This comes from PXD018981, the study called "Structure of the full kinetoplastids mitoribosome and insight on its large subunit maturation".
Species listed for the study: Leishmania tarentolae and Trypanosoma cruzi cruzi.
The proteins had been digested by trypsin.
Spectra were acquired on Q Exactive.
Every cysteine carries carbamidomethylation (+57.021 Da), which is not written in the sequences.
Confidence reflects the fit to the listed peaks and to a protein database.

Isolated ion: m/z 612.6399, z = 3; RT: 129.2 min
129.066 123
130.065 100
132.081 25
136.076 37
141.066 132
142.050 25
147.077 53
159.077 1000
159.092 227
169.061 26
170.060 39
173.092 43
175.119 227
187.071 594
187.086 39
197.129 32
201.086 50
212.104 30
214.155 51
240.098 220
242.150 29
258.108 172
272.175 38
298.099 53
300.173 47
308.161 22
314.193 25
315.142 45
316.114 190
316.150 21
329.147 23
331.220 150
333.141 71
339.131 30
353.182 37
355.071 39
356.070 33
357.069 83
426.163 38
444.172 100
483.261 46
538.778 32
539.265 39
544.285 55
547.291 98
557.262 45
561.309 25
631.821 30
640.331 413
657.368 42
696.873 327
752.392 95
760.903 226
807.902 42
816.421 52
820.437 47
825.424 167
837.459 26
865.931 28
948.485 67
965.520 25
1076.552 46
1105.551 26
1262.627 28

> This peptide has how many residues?
Its length is 14 residues.

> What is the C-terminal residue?
R, arginine.

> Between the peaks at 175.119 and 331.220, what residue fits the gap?
Taking the difference yields 156.101, in agreement with arginine (R), residue mass 156.101.

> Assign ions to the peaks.
a2 = 159.077, b2 = 187.071, y9++ = 640.331, y10++ = 696.873, W immonium = 159.092, y1 = 175.119, y11++ = 760.903, internal-EQ-H2O = 240.098, b3 = 316.114, internal-EQ = 258.108, y12++ = 825.424, y2 = 331.220, b4 = 444.172, y8++ = 547.291, y11-NH3++ = 752.392, y7-NH3 = 948.485, y4-NH3 = 544.285, y12-H2O++ = 816.421, internal-QL-CO = 214.155, internal-AE = 201.086, y6-NH3 = 820.437, internal-LW = 300.173, y8-NH3 = 1076.552, y7++ = 483.261, b5 = 557.262, internal-AE-CO = 173.092, y5-NH3 = 657.368, internal-LW-CO = 272.175, b4-H2O = 426.163, Y immonium = 136.076, y8-NH3++ = 538.778, y9-NH3++ = 631.821, internal-QL = 242.150, y9-NH3 = 1262.627, y6 = 837.459, b2-H2O = 169.061, y2-NH3 = 314.193, y4 = 561.309, y7 = 965.520, internal-AEQ = 329.147

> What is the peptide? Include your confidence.
1) DAEQLWQQYITERR	very strong

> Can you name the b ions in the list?
b2, b3, b4 and b5.

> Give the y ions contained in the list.
y1, y2, y4, y6, y7, y8, y9, y10, y11 and y12.

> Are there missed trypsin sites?
No cut occurred after R13, so the count is 1.

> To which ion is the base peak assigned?
m/z: 159.077 | Ion: a2 | Description: the first 2 residues (DA), charge 1+, minus CO